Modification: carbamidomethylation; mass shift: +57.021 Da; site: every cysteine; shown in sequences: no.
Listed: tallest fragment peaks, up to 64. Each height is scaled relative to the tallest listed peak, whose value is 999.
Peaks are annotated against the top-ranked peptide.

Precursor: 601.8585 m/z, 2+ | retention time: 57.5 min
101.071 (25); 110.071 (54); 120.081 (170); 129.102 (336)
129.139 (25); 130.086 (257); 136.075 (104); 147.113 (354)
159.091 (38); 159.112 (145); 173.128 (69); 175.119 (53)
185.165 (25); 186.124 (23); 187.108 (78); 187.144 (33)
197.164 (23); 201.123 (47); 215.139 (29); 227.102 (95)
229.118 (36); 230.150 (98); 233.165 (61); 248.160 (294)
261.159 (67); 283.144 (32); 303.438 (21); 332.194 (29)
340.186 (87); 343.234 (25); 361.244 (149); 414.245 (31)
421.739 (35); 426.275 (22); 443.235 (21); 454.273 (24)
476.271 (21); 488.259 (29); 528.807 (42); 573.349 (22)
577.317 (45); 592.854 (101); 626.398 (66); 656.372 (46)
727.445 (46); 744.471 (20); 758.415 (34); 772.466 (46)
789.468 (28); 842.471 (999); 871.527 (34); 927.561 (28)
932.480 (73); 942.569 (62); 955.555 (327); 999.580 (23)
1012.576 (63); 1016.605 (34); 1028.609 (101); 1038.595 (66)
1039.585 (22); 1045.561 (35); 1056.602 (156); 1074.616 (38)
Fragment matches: 147.11 y1; 476.27 y4; 789.47 y7; 201.12 b2; 414.25 b4; 727.45 b7; 927.56 b9; 1056.60 b10; 528.81 b10++; 129.10 y1-H2O; 130.09 y1-NH3; 1038.60 b10-H2O; 1039.59 b10-NH3; 173.13 a2; 230.15 a3; 1028.61 a10; 592.85 p-H2O++
Peptide: ISGRILSTVEK - 0.98
Modified residues: none | Formula: C52H95N15O17 | Monoisotopic mass: 1201.7030 Da | Mass error: -0.5 ppm | Bond coverage: 5 of 10 | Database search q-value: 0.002 | Protein: Neurobeachin-like protein 1 (NBEAL1, Q6ZS30) | Precursor neutral mass: 1201.702 Da | Residues whose order the peaks leave open: I1-S2, G3-R4, I5-S7, T8-V9

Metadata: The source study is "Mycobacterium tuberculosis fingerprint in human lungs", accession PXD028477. Species listed for the study: Homo sapiens and Mycobacterium tuberculosis H37Rv. Experimental condition: material: exhaled breath condensate; extract: total protein, trypsin digest. The proteins had been digested by trypsin. Instrument: Q Exactive HF-X.